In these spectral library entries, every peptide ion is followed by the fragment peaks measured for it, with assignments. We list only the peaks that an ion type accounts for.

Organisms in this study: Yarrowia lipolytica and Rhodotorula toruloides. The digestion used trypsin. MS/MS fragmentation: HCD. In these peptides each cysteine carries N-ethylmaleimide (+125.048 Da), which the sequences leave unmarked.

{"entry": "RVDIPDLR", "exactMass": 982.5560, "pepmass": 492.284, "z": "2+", "productMz": [157.108, 175.118, 271.176, 288.203, 354.179, 371.204, 467.263, 483.772, 484.289, 500.282, 613.365, 679.342, 696.367, 809.450, 827.463], "RelativeIntensity": [2, 6, 3, 100, 2, 12, 1, 6, 5, 1, 6, 5, 96, 3, 1], "ann": ["y1-H2O", "y1", "y2-NH3", "y2", "b3-NH3", "b3", "b4-NH3", "p-NH3++", "b4", "y4", "y5", "b6-NH3", "b6", "b7", "y7"]}
How sure: very strong, 99%

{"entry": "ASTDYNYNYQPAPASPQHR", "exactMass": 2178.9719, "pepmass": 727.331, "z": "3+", "productMz": [131.081, 136.075, 141.102, 159.076, 169.097, 175.118, 242.112, 250.118, 278.113, 292.129, 375.152, 392.156, 396.709, 441.177, 480.755, 535.779, 537.289, 538.209, 555.223, 624.319, 695.360, 764.870, 792.411, 821.891, 863.448, 903.418, 912.332, 929.364, 960.500, 960.942, 1011.458, 1088.558, 1092.428, 1220.490, 1251.614], "RelativeIntensity": [4, 24, 6, 6, 6, 4, 4, 4, 10, 6, 3, 3, 35, 4, 11, 4, 10, 4, 4, 9, 8, 4, 100, 6, 8, 6, 5, 6, 83, 6, 6, 5, 5, 6, 3], "ann": ["a2", "imm. Y", "internal PA-CO", "b2", "internal PA", "y1", "b3-H2O", "internal YN-CO", "internal YN", "internal YQ", "b4", "internal NYN", "y7++", "internal YNY", "y9++", "y10-H2O++", "y4", "b5", "internal YNYN", "y5", "y6", "y13++", "y7", "y14++", "y8", "y15++", "b8-NH3", "b8", "y9", "y16++", "y17++", "y10", "b9", "b10", "y11"]}
How sure: very strong, 99%

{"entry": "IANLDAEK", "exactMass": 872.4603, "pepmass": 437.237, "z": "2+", "productMz": [129.101, 130.085, 147.112, 157.133, 185.128, 186.087, 200.139, 228.134, 258.144, 276.155, 299.171, 343.160, 347.192, 414.198, 428.724, 462.219, 575.304, 672.319, 689.346, 742.370, 743.356, 760.383], "RelativeIntensity": [4, 3, 6, 35, 28, 2, 4, 4, 3, 5, 7, 3, 13, 4, 2, 14, 14, 6, 86, 2, 7, 100], "ann": ["y1-H2O", "y1-NH3", "y1", "a2", "b2", "internal AN", "internal NL-CO", "internal NL", "y2-H2O", "y2", "b3", "internal NLD", "y3", "internal ANLD", "p-NH3++", "y4", "y5", "y6-NH3", "y6", "y7-H2O", "y7-NH3", "y7"]}
How sure: very strong, 99%

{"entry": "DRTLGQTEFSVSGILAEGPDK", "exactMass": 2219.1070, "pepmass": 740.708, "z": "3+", "productMz": [120.080, 147.112, 187.144, 215.139, 244.128, 258.107, 355.160, 416.213, 545.258, 559.267, 608.805, 616.294, 661.328, 671.342, 729.377, 772.396, 842.466, 899.485, 901.438, 986.514, 1048.506, 1085.581, 1117.523, 1135.537, 1172.612, 1378.653], "RelativeIntensity": [23, 7, 11, 8, 20, 8, 100, 23, 8, 12, 8, 29, 8, 9, 29, 10, 12, 35, 28, 66, 13, 18, 23, 15, 12, 12], "ann": ["imm. F", "y1", "internal TL-CO", "internal TL", "y2-H2O", "internal AEG", "internal AEGP", "y4", "y5", "b10-H2O++", "b11-H2O++", "y6", "b12++", "b6", "y7", "b7", "y8", "y9", "b8", "y10", "b9", "y11", "b10-H2O", "b10", "y12", "b13"]}
How sure: very strong, 99%